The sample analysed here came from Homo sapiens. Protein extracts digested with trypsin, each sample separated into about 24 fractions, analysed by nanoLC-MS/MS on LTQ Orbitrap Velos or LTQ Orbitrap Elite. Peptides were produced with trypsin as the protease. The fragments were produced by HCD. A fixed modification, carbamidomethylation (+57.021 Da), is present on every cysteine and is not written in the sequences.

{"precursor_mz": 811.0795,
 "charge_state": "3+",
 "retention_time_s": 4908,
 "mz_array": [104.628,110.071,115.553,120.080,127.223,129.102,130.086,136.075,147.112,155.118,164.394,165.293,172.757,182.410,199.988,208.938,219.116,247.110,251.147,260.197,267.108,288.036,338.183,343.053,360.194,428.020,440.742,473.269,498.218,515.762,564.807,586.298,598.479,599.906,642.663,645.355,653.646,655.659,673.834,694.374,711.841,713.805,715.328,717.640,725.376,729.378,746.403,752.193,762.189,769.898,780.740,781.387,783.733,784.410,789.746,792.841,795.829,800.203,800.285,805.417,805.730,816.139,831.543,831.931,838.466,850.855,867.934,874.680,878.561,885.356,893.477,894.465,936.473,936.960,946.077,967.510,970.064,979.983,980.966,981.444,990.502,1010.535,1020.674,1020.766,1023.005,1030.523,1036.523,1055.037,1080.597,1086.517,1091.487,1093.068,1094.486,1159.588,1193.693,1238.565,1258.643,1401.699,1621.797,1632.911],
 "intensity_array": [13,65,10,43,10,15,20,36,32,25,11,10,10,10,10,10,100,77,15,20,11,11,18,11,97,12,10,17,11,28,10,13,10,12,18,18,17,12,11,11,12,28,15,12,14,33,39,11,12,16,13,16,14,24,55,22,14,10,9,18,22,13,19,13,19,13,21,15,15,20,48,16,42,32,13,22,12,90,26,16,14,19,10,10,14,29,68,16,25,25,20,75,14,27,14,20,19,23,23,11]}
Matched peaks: 147.112 y1 +K; 260.197 y2 +L; 645.355 y5 +QEQ; 746.403 y6 +T; 893.477 y7 +F; 1030.523 y8 +H; 515.762 y8²⁺; 1159.588 y9 +E; 1258.643 y10 +V; 1621.797 y13 +EAY; 867.934 y14²⁺ +I; 936.473 y15²⁺ +H; 979.983 y16²⁺ +S; 1036.523 y17²⁺ +L; 1093.068 y18²⁺ +L; 247.110 b2 +M(ox)V; 360.194 b3 +L; 1010.535 b9; 1401.699 b12 +YVE; 769.898 b13²⁺ +H; 1086.517 b18²⁺; 129.102 y1-H2O; 130.086 y1-NH3; 729.378 y6-NH3; 219.116 a2; 789.746 precursor-CH4SO³⁺; 805.417 precursor-NH3³⁺; 251.147 int HI; 267.108 int EH; 338.183 int LSH; 110.071 imm H; 120.080 imm F; 136.075 imm Y
Assignment: M(ox)VLLSHIEAYVEHFTQEQLK [99%]
Mods: oxidation on M1; Theoretical neutral mass: 2430.2253 Da; Bond coverage: 15 of 19